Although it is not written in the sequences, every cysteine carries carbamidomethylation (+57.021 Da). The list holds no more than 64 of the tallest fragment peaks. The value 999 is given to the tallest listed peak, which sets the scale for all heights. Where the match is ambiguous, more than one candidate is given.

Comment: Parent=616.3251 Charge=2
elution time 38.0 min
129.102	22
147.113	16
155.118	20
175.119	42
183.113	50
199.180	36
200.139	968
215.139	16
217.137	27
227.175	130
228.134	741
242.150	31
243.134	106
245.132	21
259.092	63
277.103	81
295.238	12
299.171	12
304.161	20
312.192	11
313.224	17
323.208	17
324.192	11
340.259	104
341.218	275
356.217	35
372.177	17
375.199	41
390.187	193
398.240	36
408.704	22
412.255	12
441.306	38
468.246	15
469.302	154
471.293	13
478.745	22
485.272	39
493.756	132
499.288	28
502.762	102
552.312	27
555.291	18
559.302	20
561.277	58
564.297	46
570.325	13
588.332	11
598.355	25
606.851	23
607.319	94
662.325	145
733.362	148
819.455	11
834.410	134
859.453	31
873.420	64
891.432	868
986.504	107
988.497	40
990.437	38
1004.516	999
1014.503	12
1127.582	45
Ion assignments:
mz,ion
175.119,y1 +R
304.161,y2 +E
375.199,y3 +A
561.277,y4 +W
662.325,y5 +T
733.362,y6 +A
834.410,y7 +T
891.432,y8 +G
1004.516,y9 +L
502.762,y9 2+
559.302,y10 2+ +I
228.134,b2 +NI
341.218,b3 +L
398.240,b4 +G
499.288,b5 +T
570.325,b6 +A
408.704,y7-H2O 2+
873.420,y8-H2O
986.504,y9-H2O
493.756,y9-H2O 2+
323.208,b3-H2O
324.192,b3-NH3
552.312,b6-H2O
200.139,a2
313.224,a3
471.293,a5
607.319,prec-H2O 2+
199.180,internal-IL-CO
227.175,internal-IL
Best candidate: NILGTATWAER (confidence 99%)
Share of listed intensity explained: 79%
Observed mass: 1230.636 Da
Order not fixed by the main ion series: none

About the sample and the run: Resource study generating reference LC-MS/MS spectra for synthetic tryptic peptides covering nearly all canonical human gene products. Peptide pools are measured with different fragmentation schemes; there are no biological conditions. The sample: run type: standard. The spectra were recorded with HCD fragmentation. These are synthetic peptides, not a digest.